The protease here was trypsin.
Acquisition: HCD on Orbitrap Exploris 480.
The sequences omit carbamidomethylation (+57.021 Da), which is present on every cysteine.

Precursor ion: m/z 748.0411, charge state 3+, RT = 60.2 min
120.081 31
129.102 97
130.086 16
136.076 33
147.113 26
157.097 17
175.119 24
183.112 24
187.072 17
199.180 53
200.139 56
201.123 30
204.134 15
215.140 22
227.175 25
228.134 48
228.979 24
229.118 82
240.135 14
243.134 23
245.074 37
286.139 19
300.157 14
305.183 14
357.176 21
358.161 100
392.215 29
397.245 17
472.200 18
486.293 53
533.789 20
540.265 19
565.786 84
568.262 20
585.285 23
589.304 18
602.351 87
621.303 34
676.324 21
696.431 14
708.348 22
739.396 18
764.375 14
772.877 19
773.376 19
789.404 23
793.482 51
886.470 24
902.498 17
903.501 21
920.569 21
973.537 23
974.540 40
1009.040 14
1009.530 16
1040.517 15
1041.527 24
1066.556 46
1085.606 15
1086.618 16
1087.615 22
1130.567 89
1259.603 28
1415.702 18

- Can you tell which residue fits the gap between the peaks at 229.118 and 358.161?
  The residue matching the gap of 129.043 is glutamate (E), residue mass 129.043.

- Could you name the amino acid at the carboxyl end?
  K, lysine.

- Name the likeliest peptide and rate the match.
  IDELNLEGVEPM(ox)FHPLSTGK - 0.99

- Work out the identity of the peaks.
  120.081,imm. F
129.102,y1-H2O+
130.086,y1-NH3+
147.113,y1+
157.097,int. GV
187.072,int. EG
201.123,a2+
204.134,y2+
215.140,int. EL-CO
229.118,b2+
243.134,int. EL
286.139,int. EGV
300.157,int. LEG
305.183,y3+
357.176,int. ELN
358.161,b3+
392.215,y4+
472.200,int. DELN
533.789,y10-CH4SO++
565.786,y10++
568.262,b5-NH3+
585.285,b5+
602.351,y6+
621.303,y11-H2O++
708.348,y13++
772.877,y14++
773.376,y14++ M+1
886.470,y8+
1130.567,y10+
1259.603,y11+
1415.702,y13+
Another precursor seems to contribute: NLKPLEESEIIAIIDEEKR, 3+, precursor 747.08. Ions: y1+ 175.119, b2+ 228.134, y5+ 676.324, y7+ 902.498, y8+ 973.537, y9+ 1086.618